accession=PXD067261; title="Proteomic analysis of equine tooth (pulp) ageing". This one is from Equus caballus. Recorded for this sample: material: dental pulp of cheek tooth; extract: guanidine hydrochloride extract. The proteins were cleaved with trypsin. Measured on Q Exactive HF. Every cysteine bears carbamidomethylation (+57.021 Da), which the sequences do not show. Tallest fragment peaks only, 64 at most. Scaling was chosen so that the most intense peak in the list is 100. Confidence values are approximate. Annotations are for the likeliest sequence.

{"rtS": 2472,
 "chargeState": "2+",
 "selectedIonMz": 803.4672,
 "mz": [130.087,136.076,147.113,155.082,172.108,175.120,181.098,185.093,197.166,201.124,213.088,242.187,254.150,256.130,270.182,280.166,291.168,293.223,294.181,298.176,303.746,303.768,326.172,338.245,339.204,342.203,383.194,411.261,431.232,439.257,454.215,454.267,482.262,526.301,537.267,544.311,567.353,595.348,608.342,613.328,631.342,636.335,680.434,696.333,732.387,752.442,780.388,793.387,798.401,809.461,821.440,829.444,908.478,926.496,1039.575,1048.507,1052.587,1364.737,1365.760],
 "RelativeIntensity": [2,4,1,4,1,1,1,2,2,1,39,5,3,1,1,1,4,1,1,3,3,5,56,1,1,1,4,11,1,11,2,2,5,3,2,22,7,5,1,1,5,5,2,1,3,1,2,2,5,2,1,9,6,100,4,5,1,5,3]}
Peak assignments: 130.087 = y1-NH3, 147.113 = y1, 155.082 = int. PG, 185.093 = int. SP, 213.088 = int. PD, 242.187 = b2, 254.150 = int. PGV, 291.168 = y3, 326.172 = int. PDL, 342.203 = int. DLL, 383.194 = int. PPTS, 439.257 = int. PDLL, 454.267 = b4, 526.301 = y6-H2O, 537.267 = int. PPTSPG, 544.311 = y6, 567.353 = b5, 613.328 = y7-H2O, 631.342 = y7, 680.434 = b6, 732.387 = y8, 829.444 = y9, 908.478 = y10-H2O, 926.496 = y10, 1039.575 = y11, 1364.737 = y14
Putative peptide: LKPDLLPPTSPGVGSK (very strong, 99%)
Modified residues: none; Elemental formula: C73H124N18O22; Theoretical neutral mass: 1604.9138 Da; Precursor error: +3.8 ppm; Bond coverage: 10 of 15; From protein: Collagen alpha-3(VI) chain (COL6A3, A0A5F5PTP6); Residues the ladder does not order: L1-K2, P3-D4, P11-V13, G14-S15